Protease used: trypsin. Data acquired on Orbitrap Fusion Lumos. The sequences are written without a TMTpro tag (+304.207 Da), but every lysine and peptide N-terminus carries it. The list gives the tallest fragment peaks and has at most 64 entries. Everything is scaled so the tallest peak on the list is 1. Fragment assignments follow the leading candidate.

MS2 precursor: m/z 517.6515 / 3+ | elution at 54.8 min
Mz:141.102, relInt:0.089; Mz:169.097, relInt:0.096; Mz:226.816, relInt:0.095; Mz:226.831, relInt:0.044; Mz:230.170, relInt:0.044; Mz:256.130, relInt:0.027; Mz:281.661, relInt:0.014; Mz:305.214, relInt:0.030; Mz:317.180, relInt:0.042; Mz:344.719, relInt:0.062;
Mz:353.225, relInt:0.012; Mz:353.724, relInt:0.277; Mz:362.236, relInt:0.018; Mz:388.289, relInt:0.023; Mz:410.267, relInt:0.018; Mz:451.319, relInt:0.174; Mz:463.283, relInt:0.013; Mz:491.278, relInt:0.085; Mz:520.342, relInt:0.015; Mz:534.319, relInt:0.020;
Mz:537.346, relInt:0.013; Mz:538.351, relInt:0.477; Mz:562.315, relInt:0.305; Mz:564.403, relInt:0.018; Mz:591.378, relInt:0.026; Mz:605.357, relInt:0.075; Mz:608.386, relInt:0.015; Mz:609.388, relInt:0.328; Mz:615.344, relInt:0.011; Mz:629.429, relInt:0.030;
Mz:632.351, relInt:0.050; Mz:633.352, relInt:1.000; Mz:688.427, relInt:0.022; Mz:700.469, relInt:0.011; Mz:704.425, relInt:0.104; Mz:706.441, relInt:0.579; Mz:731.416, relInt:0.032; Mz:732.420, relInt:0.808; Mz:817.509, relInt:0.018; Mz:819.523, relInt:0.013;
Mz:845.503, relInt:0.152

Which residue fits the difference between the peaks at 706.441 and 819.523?
The residue mass of leucine or isoleucine (L/I) is 113.084, which matches the gap of 113.082.

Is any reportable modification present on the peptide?
No, there is none to report.

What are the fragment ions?
451.319 -> y1, 538.351 -> y2, 609.388 -> y3, 706.441 -> y4, 353.724 -> y4^2, 819.523 -> y5, 410.267 -> y5^2, 362.236 -> b1, 491.278 -> b2, 562.315 -> b3, 633.352 -> b4, 732.420 -> b5, 845.503 -> b6, 520.342 -> y2-18, 591.378 -> y3-18, 688.427 -> y4-18, 344.719 -> y4-18^2, 615.344 -> b4-18, 463.283 -> a2, 534.319 -> a3, 605.357 -> a4, 704.425 -> a5, 817.509 -> a6, 141.102 -> internal-PA-28, 169.097 -> internal-PA, 256.130 -> internal-PAS, 305.214 -> tag ion

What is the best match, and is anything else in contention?
1. GEAAVLPASK (99%)

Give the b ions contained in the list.
b1, b2, b3, b4, b5 and b6.

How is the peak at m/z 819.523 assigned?
At m/z 819.523 the ion is y5, which denotes the last 5 residues (LPASK), charge 1+.

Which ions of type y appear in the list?
y1, y2, y3, y4 and y5.